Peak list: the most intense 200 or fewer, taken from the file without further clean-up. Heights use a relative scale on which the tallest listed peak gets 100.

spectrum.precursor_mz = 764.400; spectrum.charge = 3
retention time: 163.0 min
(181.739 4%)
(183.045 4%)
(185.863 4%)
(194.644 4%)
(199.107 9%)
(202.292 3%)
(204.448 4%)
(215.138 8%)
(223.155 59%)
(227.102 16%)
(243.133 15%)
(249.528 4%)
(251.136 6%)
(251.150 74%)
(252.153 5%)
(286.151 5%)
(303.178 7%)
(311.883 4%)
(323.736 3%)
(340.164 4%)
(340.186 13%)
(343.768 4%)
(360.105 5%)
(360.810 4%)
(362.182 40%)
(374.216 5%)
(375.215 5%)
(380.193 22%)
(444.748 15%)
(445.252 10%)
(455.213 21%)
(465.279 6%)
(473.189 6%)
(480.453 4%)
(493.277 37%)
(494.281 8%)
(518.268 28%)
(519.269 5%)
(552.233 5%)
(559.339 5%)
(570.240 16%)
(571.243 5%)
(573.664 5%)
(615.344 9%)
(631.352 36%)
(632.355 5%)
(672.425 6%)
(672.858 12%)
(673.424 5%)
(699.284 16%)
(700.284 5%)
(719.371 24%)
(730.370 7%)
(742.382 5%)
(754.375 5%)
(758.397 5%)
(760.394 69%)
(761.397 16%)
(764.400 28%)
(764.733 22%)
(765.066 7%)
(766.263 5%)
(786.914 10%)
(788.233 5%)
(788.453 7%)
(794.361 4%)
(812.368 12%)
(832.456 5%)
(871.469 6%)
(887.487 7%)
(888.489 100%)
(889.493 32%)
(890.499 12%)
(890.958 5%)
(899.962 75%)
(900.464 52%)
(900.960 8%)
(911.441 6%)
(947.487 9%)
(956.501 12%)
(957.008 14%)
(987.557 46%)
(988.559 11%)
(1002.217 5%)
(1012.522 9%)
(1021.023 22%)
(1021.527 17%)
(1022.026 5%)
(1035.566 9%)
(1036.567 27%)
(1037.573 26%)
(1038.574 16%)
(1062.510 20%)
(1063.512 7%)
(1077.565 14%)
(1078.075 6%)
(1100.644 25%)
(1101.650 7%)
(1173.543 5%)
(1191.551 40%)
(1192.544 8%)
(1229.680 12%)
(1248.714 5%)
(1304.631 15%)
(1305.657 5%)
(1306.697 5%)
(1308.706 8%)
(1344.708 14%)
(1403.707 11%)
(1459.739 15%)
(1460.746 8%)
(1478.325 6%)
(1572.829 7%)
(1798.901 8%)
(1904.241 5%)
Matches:
  HLELPELDDELVKEISQQR (0.99)
PTMs: none; Calculated monoisotopic mass: 2290.1805 Da; Matched intensity: 84%; Backbone bonds with an ion: 15 of 18; Species: Chlorobaculum tepidum; Precursor neutral mass: 2290.178 Da
Peak assignments:
y2	303.178
y4	518.268
y5	631.352
y6	760.394
y7	888.489
y7 2+	444.748
y8	987.557
y9	1100.644
y10	1229.680
y10 2+	615.344
y11	1344.708
y11 2+	672.858
y12	1459.739
y12 2+	730.370
y13	1572.829
y13 2+	786.914
y15	1798.901
y15 2+	899.962
y16 2+	956.501
y17 2+	1021.023
y18 2+	1077.565
b2	251.150
b3	380.193
b4	493.277
b6	719.371
b7	832.456
b8	947.487
b9	1062.510
b10	1191.551
b11	1304.631
b12	1403.707
y2-NH3	286.151
y6-H2O	742.382
y7-NH3	871.469
y15-H2O 2+	890.958
b3-H2O	362.182
b10-H2O	1173.543
a2	223.155
a4	465.279
precursor-H2O 3+	758.397
precursor 3+	764.400
internal-PE-CO	199.107
internal-LE-CO	215.138
internal-PE	227.102
internal-LE	243.133
internal-ELP	340.186
internal-DDE	360.105
internal-PELD	455.213
internal-ELDD	473.189
internal-PELDD	570.240
internal-PELDDE	699.284
b2 M+1	252.153
y7 2+ M+1	445.252
b4 M+1	494.281
y4 M+1	519.269
internal-PELDD M+1	571.243
y5 M+1	632.355
internal-PELDDE M+1	700.284
y6 M+1	761.397
precursor 3+ M+1	764.733
precursor 3+ M+2	765.066
y7 M+1	889.493
y7 M+2	890.499
y15 2+ M+1	900.464
y15 2+ M+2	900.960
y16 2+ M+1	957.008
y8 M+1	988.559
y17 2+ M+1	1021.527
y17 2+ M+2	1022.026
b9 M+1	1063.512
y18 2+ M+1	1078.075
y9 M+1	1101.650
b10 M+1	1192.544
y12 M+1	1460.746

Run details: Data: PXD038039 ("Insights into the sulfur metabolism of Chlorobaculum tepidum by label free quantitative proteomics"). Species: Chlorobaculum tepidum TLS. Conditions of this sample: material: whole cell lysate; time: 20 hours post incubation. Digestion: trypsin. Spectra were acquired by HCD fragmentation.